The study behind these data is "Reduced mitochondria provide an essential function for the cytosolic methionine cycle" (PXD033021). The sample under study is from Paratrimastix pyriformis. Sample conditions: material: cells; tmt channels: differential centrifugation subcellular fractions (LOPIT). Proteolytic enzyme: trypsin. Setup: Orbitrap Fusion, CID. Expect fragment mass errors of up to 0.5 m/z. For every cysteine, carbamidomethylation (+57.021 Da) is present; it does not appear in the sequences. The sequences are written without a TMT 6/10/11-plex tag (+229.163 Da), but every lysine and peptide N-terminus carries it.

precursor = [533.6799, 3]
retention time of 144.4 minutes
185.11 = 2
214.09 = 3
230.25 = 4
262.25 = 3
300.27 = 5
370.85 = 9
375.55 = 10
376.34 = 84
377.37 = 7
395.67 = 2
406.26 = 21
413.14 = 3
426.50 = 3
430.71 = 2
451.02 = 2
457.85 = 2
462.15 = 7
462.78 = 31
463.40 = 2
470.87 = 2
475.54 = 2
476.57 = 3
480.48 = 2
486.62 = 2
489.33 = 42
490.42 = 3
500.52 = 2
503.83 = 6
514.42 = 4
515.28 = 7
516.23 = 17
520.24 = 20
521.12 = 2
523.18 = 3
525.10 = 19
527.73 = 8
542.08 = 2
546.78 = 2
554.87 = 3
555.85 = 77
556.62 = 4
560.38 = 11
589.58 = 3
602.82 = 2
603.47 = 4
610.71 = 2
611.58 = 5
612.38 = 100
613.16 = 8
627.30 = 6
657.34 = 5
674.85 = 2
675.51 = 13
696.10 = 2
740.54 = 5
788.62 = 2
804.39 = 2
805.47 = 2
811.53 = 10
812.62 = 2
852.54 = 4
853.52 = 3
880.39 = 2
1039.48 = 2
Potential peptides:
1) NLGILALDALK, probability 99%
PTMs: only the fixed ones
Bond coverage: 8 of 10
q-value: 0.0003
Observed mass: 1598.018 Da
Stretches of unproven order: N1-G3
What each peak is:
376.34: y1 +K
489.33: y2 +L
560.38: y3 +A
675.51: y4 +D
788.62: y5 +L
514.42: b3 +NLG
627.30: b4 +I
740.54: b5 +L
370.85: b5^2+
811.53: b6 +A
406.26: b6^2+
462.78: b7^2+ +L
520.24: b8^2+ +D
555.85: b9^2+ +A
612.38: b10^2+ +L
657.34: y4-18
527.73: p-18^3+
377.37: y1 iso1
490.42: y2 iso1
812.62: b6 iso1